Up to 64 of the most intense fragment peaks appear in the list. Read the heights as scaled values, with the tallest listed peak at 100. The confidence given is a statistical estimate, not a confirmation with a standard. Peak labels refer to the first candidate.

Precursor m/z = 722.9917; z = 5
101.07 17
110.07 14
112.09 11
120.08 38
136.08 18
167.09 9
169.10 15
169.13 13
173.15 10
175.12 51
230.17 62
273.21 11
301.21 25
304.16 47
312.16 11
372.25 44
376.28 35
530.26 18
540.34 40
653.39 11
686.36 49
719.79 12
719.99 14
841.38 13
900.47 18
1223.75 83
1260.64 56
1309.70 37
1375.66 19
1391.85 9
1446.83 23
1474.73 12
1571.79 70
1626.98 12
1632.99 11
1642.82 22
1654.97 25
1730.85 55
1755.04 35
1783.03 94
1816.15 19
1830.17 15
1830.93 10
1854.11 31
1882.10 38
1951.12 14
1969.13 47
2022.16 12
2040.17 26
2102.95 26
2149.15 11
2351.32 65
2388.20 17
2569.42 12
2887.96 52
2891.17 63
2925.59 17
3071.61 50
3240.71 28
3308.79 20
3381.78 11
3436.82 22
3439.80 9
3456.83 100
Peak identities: -
Possible sequences: no reliable match
Measured neutral mass: 3609.922 Da

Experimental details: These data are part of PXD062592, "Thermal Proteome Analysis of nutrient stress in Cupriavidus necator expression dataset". Biological source: Cupriavidus necator H16. Sample details: strain: H16; material: cells. The peptides come from proteins digested with trypsin. Spectra from Q Exactive. These are deconvoluted peaks, so an ion of higher charge, the precursor included, can appear at its 1+ m/z.